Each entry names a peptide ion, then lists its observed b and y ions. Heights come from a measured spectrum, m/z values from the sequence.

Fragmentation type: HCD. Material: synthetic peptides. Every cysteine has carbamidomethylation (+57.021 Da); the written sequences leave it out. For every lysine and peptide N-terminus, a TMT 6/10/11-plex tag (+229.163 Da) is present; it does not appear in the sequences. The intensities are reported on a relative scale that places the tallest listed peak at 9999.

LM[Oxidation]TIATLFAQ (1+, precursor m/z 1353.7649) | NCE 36
147.076 → 695 (y1), 218.114 → 972 (y2), 343.254 → 9999 (b1), 365.182 → 278 (y3), 478.266 → 139 (y4)
490.290 → 3750 (b2), 591.337 → 6664 (b3), 704.421 → 4721 (b4), 775.459 → 4860 (b5), 876.506 → 4167 (b6)
989.590 → 1250 (b7), 1136.659 → 555 (b8)

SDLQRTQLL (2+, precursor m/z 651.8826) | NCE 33
132.102 → 700 (y1), 245.186 → 1800 (y2), 317.202 → 1300 (b1), 373.245 → 100 (y3), 415.240 → 3200 (b5 2+)
432.229 → 9999 (b2), 436.272 → 200 (y7 2+), 465.764 → 1400 (b6 2+), 474.292 → 200 (y4), 529.793 → 5097 (b7 2+)
545.313 → 2900 (b3), 586.335 → 5898 (b8 2+), 673.372 → 3300 (b4), 758.452 → 1000 (y6), 829.473 → 200 (b5)
871.536 → 5497 (y7), 986.563 → 900 (y8)

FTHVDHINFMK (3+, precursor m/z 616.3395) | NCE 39
308.176 → 2099 (b3 2+), 357.710 → 400 (b4 2+), 376.276 → 6201 (y1), 377.239 → 1600 (b1), 415.224 → 6899 (b5 2+)
478.286 → 3501 (b2), 483.753 → 8900 (b6 2+), 507.316 → 5600 (y2), 509.789 → 600 (y6 2+), 540.295 → 900 (b7 2+)
567.302 → 100 (y7 2+), 597.317 → 1999 (b8 2+), 615.345 → 6000 (b3), 654.385 → 4899 (y3), 670.851 → 400 (b9 2+)
685.366 → 200 (y9 2+), 714.414 → 3601 (b4), 735.890 → 100 (y10 2+), 768.428 → 9701 (y4), 829.441 → 9999 (b5)
881.512 → 2600 (y5), 966.500 → 700 (b6), 1018.571 → 400 (y6), 1133.598 → 300 (y7)